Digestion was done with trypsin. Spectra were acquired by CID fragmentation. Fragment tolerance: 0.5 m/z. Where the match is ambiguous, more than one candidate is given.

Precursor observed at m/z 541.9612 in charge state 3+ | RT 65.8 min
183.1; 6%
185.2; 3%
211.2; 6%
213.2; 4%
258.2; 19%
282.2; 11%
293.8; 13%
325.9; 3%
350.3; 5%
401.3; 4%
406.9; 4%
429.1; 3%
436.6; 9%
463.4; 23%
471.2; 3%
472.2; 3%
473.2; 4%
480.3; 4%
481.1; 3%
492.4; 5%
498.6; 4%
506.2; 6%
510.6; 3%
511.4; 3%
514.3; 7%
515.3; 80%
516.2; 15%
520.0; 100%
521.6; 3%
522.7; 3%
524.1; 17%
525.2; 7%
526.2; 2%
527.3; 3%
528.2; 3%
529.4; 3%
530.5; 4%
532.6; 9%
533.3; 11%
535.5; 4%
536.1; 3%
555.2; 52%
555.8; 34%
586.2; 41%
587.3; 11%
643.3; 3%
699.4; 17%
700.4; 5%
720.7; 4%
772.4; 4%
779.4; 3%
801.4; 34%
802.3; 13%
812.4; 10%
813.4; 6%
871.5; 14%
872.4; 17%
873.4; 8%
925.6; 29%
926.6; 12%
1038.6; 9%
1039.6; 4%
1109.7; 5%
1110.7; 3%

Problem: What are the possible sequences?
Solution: LAQIEQELIAPENR
ID confidence: 99%

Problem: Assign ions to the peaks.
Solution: {"b9(2+)": 520.0, "y4": 515.3, "b5 or b10(2+)": 555.2, "y5": 586.2, "b8": 925.6, "b8(2+)": 463.4, "y4(2+)": 258.2, "y6": 699.4, "y4+i": 516.2, "y5(2+)": 293.8, "b8+i": 926.6, "y5+i": 587.3, "b7 or y7": 812.4, "b9": 1038.6, "y6+i": 700.4, "y6(2+)": 350.3, "b10": 1109.7, "y9(2+)": 535.5, "b9+i": 1039.6, "y8(2+)": 471.2, "b10+i": 1110.7, "b2": 185.2}

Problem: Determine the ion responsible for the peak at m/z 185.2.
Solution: It is b2 at m/z 185.2: the first 2 residues (LA), charge 1+.

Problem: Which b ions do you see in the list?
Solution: b2, b8, b9 and b10.

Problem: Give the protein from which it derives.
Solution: D-tagatose-1,6-bisphosphate aldolase subunit GatZ (gatZ, Q8X7H4), residues 295 to 308.

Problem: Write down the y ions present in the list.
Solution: y4, y5, y6, y8 and y9.